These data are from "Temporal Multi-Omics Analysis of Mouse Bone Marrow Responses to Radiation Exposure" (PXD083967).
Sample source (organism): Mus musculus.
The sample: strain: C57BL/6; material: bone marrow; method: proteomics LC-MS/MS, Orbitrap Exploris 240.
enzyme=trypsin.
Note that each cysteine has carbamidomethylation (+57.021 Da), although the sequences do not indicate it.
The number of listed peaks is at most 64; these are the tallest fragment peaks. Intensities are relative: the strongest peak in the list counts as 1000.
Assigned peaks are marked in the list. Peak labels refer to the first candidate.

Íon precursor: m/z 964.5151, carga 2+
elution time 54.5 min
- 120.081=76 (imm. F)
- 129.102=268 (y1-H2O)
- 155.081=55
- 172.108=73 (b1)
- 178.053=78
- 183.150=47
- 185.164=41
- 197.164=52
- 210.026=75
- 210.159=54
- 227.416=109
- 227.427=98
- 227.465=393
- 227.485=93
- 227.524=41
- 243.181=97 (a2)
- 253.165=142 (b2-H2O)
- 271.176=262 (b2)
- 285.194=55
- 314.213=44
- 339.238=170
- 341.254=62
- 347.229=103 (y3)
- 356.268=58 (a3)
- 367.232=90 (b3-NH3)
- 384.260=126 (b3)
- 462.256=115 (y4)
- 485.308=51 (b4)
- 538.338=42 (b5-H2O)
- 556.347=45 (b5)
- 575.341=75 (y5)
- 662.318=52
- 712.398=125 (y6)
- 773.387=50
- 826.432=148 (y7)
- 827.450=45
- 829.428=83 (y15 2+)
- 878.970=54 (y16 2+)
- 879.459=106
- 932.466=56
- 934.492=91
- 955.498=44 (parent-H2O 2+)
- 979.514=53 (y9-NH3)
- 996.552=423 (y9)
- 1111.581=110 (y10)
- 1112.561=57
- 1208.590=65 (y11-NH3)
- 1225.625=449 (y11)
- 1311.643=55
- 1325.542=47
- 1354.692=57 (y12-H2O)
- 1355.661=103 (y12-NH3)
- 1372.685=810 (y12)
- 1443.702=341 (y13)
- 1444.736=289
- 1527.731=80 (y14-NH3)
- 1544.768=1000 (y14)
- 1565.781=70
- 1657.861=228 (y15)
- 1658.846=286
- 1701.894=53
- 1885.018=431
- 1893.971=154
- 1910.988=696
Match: [Carbamyl]-KVITAFNDGLNHLDSLK
Chance of being right: 0.90
Next best: -
Calculated monoisotopic mass: 1927.0163 Da
Mass error: -0.4 ppm
Order taken from the database: G9-L10, S15-K17